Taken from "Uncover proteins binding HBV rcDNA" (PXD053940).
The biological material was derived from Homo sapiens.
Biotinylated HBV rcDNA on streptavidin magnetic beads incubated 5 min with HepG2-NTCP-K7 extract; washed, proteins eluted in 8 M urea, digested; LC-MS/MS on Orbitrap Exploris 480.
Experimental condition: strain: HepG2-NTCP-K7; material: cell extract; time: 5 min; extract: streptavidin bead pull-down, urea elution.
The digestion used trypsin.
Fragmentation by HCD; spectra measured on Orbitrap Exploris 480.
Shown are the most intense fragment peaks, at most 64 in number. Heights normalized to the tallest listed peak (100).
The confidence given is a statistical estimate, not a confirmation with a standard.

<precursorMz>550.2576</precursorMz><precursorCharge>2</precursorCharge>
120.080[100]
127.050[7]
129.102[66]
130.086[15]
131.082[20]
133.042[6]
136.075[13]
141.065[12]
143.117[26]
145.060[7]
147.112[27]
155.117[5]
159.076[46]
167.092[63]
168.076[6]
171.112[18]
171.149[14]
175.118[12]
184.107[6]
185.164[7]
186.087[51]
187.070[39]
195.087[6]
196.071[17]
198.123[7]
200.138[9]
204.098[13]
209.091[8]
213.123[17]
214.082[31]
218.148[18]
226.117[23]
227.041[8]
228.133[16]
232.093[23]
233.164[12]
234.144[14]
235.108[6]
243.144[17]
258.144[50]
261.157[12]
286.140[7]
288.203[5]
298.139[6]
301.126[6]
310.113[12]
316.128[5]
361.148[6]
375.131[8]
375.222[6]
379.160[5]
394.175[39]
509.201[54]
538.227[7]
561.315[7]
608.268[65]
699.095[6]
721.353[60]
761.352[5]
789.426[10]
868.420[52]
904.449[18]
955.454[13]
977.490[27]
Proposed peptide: [+57.0215]-SSFLVDC[+57.0215]SK (probable, 85%)
Modified residues: carbamidomethylation on the N-terminus and carbamidomethylation on C7; Molecular formula: C46H74N12O17S; Calculated mass: 1098.5016 Da; Error: -0.8 ppm; Intensity explained: 49%; Backbone bonds with an ion: 8 of 8; From protein: Filamin-B (FLNB, O75369); Position in protein: 2531-2539; Species: Homo sapiens
Peak labels:
- 147.11: y1
- 234.14: y2
- 394.18: y3
- 509.20: y4
- 608.27: y5
- 721.35: y6
- 868.42: y7
- 955.45: y8
- 145.06: b1
- 232.09: b2
- 379.16: b3
- 129.10: y1-H2O
- 130.09: y1-NH3
- 214.08: b2-H2O
- 361.15: b3-H2O
- 204.10: a2
- 233.16: internal FL-CO
- 235.11: internal SF
- 261.16: internal FL
- 375.13: internal VDC[+57.0215]
- 120.08: imm F
- 133.04: imm C(cam)